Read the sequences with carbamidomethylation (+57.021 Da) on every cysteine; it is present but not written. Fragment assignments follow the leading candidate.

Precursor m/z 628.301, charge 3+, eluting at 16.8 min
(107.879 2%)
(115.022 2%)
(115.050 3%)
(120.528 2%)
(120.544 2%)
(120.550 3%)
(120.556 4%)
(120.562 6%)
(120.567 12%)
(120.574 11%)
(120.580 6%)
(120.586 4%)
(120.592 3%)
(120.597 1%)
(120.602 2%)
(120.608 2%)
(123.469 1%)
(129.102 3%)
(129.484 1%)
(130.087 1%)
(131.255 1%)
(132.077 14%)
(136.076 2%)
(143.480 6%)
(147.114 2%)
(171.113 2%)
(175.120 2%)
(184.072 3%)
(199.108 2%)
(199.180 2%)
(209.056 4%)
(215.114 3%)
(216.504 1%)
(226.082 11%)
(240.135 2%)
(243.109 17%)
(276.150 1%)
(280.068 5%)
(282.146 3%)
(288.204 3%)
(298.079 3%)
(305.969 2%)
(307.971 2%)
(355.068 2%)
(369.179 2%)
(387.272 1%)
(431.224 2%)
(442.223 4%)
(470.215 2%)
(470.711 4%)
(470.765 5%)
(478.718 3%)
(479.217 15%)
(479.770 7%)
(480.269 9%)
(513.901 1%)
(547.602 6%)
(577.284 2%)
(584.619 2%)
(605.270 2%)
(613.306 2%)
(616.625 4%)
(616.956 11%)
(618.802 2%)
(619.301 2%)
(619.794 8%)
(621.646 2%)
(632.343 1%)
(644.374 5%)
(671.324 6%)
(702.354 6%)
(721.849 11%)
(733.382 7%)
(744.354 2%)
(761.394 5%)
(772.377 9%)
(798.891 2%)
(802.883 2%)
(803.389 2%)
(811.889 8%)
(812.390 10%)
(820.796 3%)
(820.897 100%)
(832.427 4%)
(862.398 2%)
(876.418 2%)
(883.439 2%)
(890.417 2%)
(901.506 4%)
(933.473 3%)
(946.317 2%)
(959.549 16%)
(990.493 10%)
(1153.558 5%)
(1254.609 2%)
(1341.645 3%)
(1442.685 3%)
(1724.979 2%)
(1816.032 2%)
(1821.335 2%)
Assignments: y1+ = 147.11 | y6+ = 761.39 | y7+ = 832.43 | y8+ = 933.47 | y9+ = 990.49 | y10+ = 1153.56 | y10++ = 577.28 | y11+ = 1254.61 | y12+ = 1341.65 | y12++ = 671.32 | y13+ = 1442.69 | y13++ = 721.85 | y14++ = 772.38 | y15++ = 820.90 | y15+++ = 547.60 | b2+ = 243.11 | y1-H2O+ = 129.10 | y1-NH3+ = 130.09 | y6-NH3+ = 744.35 | y11-H2O++ = 618.80 | y11-NH3++ = 619.30 | y15-H2O++ = 811.89 | y15-NH3++ = 812.39 | y16-NH3++ = 876.42 | b2-NH3+ = 226.08 | a2+ = 215.11 | int(PT-CO) = 171.11 | int(PT) = 199.11 | Y immonium = 136.08
Peptide call: NQPTTSTYGTANTENRK
Estimated confidence: 0.99
Next best: -
Mods: none | Chemical formula: C76H123N25O31 | Share of listed intensity explained: 47% | Backbone bonds with an ion: 11 of 16 | Protein match: Condensin complex subunit dpy-26 (dpy-26, G5EGE9) | Location: 1107-1123 | Organism: Caenorhabditis elegans | Neutral mass: 1881.881 Da | Residues whose order the peaks leave open: N1-Q2, N12-R16

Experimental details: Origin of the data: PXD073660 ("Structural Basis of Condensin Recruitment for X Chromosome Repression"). The biological material was derived from Caenorhabditis elegans. Recorded for this sample: treatment: BS3 cross-linking; dose: 0.5 mM BS3; extract: in-gel trypsin digest of cross-linked bands. The protease used was trypsin. Data were collected on Orbitrap Ascend.